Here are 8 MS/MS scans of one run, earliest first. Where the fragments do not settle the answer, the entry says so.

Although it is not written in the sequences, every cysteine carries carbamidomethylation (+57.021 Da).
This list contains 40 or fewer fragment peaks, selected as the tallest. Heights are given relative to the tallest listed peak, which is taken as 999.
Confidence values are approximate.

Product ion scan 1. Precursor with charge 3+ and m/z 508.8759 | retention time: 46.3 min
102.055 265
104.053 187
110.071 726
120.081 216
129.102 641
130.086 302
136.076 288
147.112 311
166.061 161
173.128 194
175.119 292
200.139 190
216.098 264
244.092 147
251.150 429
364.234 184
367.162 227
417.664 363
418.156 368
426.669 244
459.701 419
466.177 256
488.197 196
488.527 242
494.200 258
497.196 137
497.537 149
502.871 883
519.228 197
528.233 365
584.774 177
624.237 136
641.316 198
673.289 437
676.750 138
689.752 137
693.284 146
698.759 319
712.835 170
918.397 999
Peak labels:
y1 +K 147.112
y6^2 426.669
b6 673.289
b10^2 624.237
b11^2 +M 689.752
y1-H2O 129.102
y1-NH3 130.086
y6-H2O^2 417.664
y6-NH3^2 418.156
precursor-H2O^3 502.871
immonium E 102.055
immonium M 104.053
immonium Y 136.076
Best match: TREGNDLYMEMK, carrying a calcium ion in place of two protons (+37.947 Da) at an undetermined site
Confidence: doubtful
Neutral mass: 1523.606 Da

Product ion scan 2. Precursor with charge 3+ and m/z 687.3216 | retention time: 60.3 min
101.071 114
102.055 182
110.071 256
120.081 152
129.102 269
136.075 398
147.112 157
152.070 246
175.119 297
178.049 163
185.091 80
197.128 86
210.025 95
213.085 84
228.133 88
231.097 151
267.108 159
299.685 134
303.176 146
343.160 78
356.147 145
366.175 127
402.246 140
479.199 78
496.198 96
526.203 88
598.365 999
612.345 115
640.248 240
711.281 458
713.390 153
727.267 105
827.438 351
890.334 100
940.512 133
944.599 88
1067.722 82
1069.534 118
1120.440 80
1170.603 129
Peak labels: no ion series assigned
Best match: no confident match
Neutral mass: 2058.943 Da

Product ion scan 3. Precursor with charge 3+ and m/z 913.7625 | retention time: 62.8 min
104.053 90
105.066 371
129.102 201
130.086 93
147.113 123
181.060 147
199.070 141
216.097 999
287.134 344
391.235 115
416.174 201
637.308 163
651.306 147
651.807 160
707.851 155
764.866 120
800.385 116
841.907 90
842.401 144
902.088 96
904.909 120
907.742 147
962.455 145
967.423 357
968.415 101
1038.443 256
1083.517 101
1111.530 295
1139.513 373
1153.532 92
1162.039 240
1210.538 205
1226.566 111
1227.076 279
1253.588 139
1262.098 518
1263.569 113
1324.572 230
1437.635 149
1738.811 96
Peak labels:
y1 +K 147.113
y3 +ML 391.235
y8 967.423
y9 +A 1038.443
y10 +T 1139.513
y11 +A 1210.538
y12 +N 1324.572
y20^2 1111.530
y21^2 +T 1162.039
y22^2 +E 1226.566
y23^2 +A 1262.098
b2 +SQ 216.097
b3 +A 287.134
b4 +E 416.174
b12^2 651.306
b13^2 +L 707.851
b14^2 +N 764.866
b15^2 +A 800.385
y1-H2O 129.102
y1-NH3 130.086
y21-NH3^2 1153.532
y23-NH3^2 1253.588
b2-NH3 199.070
b16-H2O^2 841.907
b16-NH3^2 842.401
precursor-NH3^3 907.742
immonium M 104.053
b12^2+i 651.807
y22^2+i 1227.076
Best match: SQAETGEIKGHYLNATAGTCEEMLK at M+1
Confidence: confident
Mods: only the fixed ones; Bond coverage: 12 of 24; Neutral mass: 2738.266 Da (M+1 peak)

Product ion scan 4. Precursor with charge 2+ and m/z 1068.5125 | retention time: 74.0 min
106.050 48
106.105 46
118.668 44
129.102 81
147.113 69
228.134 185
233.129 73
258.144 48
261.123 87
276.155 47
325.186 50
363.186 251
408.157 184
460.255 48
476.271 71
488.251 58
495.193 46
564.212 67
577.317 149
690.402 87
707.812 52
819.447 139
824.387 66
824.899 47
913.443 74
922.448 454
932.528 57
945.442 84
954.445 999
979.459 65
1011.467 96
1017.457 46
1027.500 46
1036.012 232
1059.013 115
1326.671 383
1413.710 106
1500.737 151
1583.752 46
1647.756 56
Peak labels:
y1 +K 147.113
y2 +E 276.155
y3 +S 363.186
y4 +L 476.271
y5 +T 577.317
y6 +L 690.402
y7 +E 819.447
y8 +I 932.528
y11 +PCH 1326.671
y12 +S 1413.710
y13 +S 1500.737
y14 +M[Oxidation] 1647.756
y14^2 824.387
y16^2 +PY 954.445
y17^2 +N 1011.467
b2 +IN 228.134
b3 +P 325.186
b4 +Y 488.251
y1-H2O 129.102
y2-H2O 258.144
y16-CH4SO^2 922.448
y16-H2O^2 945.442
a4 460.255
precursor-CH4SO^2 1036.012
precursor-H2O^2 1059.013
internal PY-CO 233.129
internal PY 261.123
internal PYM[Oxidation] 408.157
internal PYM[Oxidation]S 495.193
Best match: INPYM[Oxidation]SSPCHIELTLSEK at M+1
Confidence: confident
Mods: oxidation on M5; Bond coverage: 15 of 17; Neutral mass: 2135.010 Da (M+1 peak)

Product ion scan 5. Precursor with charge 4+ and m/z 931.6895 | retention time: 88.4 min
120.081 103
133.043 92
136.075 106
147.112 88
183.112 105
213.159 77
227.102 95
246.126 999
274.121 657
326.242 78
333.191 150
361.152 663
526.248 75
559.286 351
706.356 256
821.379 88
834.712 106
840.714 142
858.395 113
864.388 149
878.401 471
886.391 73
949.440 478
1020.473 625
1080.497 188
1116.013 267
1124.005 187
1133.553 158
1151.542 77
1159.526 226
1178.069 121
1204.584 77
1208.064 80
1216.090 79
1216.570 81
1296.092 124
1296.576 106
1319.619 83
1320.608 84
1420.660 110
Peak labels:
y1 +K 147.112
y2 +W 333.191
y4 +PE 559.286
y5 +F 706.356
y6 +D 821.379
y7 +G 878.401
y8 +A 949.440
y9 +A 1020.473
y10 +I 1133.553
y11 +A 1204.584
y12 +D 1319.619
y13 +T 1420.660
b2 +CL 274.121
b3 +S 361.152
b8 886.391
a1 133.043
a2 246.126
a8 858.395
internal PE 227.102
internal PEEAV 526.248
immonium F 120.081
Best match: CLSPEEAVVVGGTNHSHATQDLTDAIAAGDFPEWK at M+1
Confidence: tentative
Other contenders: CLSPEEAVVVGGTN[Deamidated]HSHATQDLTDAIAAGDFPEWK (doubtful); CLSPEEAVVVGGTNHSHATQ[Deamidated]DLTDAIAAGDFPEWK (doubtful)
Neutral mass: 3722.729 Da (M+1 peak)

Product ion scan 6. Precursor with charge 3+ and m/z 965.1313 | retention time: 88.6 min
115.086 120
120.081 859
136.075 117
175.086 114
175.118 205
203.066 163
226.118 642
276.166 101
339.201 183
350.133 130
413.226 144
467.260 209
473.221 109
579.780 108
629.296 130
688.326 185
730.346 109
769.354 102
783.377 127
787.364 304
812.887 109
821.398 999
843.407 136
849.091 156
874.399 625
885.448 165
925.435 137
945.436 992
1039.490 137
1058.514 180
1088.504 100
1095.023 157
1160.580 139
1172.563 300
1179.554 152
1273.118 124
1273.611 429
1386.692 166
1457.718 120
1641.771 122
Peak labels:
y1 +R 175.118
y2 +T 276.166
y3 +H 413.226
y5 +SE 629.296
y6 +T 730.346
y7 +G 787.364
y8 +S 874.399
y9 +A 945.436
y9^2 473.221
y10 +I 1058.514
y11 +N 1172.563
y12 +T 1273.611
y13 +L 1386.692
y14 +A 1457.718
y19^2 1039.490
b2 +SD 203.066
b3 +F 350.133
b6 +PQL 688.326
y7-H2O 769.354
y15-H2O^2 821.398
y20-NH3^2 1095.023
internal PQ 226.118
internal PQL 339.201
internal PQLQ 467.260
immonium F 120.081
Best match: SDFPQLQFEAAW[Oxidation]ALTNIASGTSEHTR
Confidence: leaning
Neutral mass: 2892.372 Da

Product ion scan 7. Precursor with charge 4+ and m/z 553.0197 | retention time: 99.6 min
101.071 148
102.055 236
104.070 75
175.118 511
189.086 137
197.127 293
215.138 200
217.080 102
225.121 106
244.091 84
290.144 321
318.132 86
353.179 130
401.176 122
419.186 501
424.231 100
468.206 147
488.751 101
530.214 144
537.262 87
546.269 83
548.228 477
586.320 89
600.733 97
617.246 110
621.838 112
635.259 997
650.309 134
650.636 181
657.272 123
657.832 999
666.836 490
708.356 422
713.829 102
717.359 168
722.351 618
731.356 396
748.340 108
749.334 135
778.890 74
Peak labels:
y1 +R 175.118
y2 +D 290.144
y3 +E 419.186
y4 +E 548.228
y5 +S 635.259
y5^2 318.132
y6 +L 748.340
y10^2 600.733
y11^2 +L 657.272
y13^2 +AI 749.334
y3-H2O 401.176
y4-H2O 530.214
y5-H2O 617.246
b2-H2O 225.121
b3-H2O 353.179
b4-H2O 468.206
a1 102.055
a2 215.138
internal SE-CO 189.086
internal SE 217.080
internal QD 244.091
immonium Q 101.071
Best match: ELQDIIAILGLDELSEEDR and a calcium ion in place of two protons (+37.947 Da), position not fixed by the fragments
Confidence: fairly confident
Neutral mass: 2208.050 Da

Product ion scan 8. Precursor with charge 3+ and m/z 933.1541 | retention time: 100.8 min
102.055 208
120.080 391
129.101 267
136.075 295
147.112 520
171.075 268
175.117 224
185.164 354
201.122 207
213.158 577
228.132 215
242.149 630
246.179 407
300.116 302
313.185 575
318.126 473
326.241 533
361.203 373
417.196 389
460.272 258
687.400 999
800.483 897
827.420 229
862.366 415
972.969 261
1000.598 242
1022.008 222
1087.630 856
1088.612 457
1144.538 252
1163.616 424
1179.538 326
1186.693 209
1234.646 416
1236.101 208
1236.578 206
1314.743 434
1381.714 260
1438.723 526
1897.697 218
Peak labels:
y1 +K 147.112
y12 1438.723
y16^2 972.969
y19^2 +DEV 1144.538
b2 +LV 213.158
b3 +L 326.241
y1-H2O 129.101
y2-NH3 201.122
a2 185.164
immonium E 102.055
immonium F 120.080
immonium Y 136.075
Best match: LVLLADEVYQTNVYQ[Deamidated]DQRPFVSAK
Confidence: doubtful
Other contenders: LVLLADEVYQTNVYQDQ[Deamidated]RPFVSAK (doubtful); LVLLADEVYQTN[Deamidated]VYQDQRPFVSAK (doubtful)
Positional isomers that this scan does not fully resolve.
Neutral mass: 2796.440 Da

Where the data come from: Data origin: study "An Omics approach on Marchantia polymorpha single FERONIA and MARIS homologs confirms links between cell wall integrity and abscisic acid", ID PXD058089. Sample organism: Marchantia polymorpha. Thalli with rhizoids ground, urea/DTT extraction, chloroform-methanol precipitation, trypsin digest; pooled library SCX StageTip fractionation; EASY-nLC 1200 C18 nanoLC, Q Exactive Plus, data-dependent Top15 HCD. Recorded for this sample: run type: fraction series; material: thallus with rhizoids; pooled conditions: Tak-1, Tak-2, Mpfer-1, Mpmri-1; extract: strong cation exchange fractionation; fraction: SCX fraction 8. Proteolysis was carried out with trypsin. MS instrument: Q Exactive Plus | fragmentation: HCD.